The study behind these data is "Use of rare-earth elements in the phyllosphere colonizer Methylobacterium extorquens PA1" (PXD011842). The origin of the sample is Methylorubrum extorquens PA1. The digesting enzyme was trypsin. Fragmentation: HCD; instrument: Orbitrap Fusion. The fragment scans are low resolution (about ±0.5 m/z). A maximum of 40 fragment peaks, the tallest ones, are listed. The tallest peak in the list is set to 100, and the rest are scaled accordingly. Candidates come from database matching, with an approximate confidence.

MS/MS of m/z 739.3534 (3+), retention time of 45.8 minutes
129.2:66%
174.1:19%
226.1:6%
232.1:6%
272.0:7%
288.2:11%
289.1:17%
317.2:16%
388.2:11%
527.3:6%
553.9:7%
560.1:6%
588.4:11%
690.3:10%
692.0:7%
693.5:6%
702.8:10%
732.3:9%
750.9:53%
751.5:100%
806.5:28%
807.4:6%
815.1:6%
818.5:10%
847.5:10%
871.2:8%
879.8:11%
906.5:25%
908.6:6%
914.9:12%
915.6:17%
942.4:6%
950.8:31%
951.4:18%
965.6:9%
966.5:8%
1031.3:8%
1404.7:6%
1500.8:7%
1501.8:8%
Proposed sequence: [+57.0215]-VC[+57.0215]AAEQPPLSMKDGSGLENR (0.85)
Mods: carbamidomethylation on the N-terminus and carbamidomethylation on C2 | Precursor mass error: +1.0 ppm | Intensity explained: 46% | Cleavages seen: 9 of 19 | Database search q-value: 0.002 | Residues the ladder does not order: V1-C2, E5-Q6, P8-S10, M11-K12, G14-E18, N19-R20
Marked peaks:
129.2  a1
289.1  y2
317.2  b2
388.2  b3
553.9  y10(2+)
588.4  y5 or b5
693.5  y13-18(2+)
702.8  y13(2+)
732.3  y7
750.9  y14(2+)
847.5  y8
879.8  y16(2+)
914.9  y17(2+)
950.8  y18(2+)
1500.8  y14
1501.8  y14+i